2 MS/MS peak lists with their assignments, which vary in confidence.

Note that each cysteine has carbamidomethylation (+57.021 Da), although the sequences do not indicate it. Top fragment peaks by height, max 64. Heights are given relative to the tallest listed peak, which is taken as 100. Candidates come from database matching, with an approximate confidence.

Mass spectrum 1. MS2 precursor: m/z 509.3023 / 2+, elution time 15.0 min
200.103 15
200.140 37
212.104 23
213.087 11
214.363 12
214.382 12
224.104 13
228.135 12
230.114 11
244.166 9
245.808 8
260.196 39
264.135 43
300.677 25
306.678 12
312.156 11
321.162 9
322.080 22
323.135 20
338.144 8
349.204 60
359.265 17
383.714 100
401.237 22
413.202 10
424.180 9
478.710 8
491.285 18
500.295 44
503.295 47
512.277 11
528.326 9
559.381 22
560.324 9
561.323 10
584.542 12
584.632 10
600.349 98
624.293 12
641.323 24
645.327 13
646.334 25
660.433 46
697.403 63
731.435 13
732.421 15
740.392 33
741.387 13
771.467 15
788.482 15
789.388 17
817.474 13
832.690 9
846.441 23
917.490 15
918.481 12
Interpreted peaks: 660.43 y5+, 500.30 prec-H2O++, 260.20 y2+, 740.39 b6-H2O+, 641.32 b5-H2O+, 212.10 b2-H2O+, 559.38 y4+, 401.24 internal-TK[Lactyl]V, 359.27 y3+, 788.48 y6+, 771.47 y6-NH3+, 741.39 b6-NH3+, 230.11 b2+, 213.09 b2-NH3+, 321.16 b5-H2O++
Proposed peptides: {"QTQTK[Lactyl]VIK": "likely"}

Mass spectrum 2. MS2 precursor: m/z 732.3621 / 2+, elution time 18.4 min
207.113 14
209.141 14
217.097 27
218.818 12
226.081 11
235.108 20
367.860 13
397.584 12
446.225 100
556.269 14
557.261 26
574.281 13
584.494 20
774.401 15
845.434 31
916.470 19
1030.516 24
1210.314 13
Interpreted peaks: 446.23 y4+, 845.43 y7+, 217.10 b2-H2O+, 557.26 y5-NH3+, 1030.52 y9+, 235.11 b2+, 916.47 y8+, 774.40 y6+, 556.27 y5-H2O+, 207.11 a2+, 574.28 y5+
Proposed peptides: {"FSAQNAAK[Lactyl]QPSDK": "very likely"}
Modified residues: lactylation on K8 | Protein: Proliferation marker protein Ki-67 (MKI67, P46013) | Taxon: Homo sapiens | Order taken from the database: F1-S2, A3-Q4, P10-K13

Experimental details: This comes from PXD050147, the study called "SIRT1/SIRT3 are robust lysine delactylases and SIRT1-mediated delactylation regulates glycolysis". The biological material was derived from Homo sapiens. Conditions of this sample: strain: HepG2; material: cells; health: hepatoblastoma; genotype: SIRT1 knockout; extract: lysine lactylation peptide enrichment (pan anti-Kla). Protease for the digest: trypsin. Instrument: Q Exactive HF (fragmentation by HCD).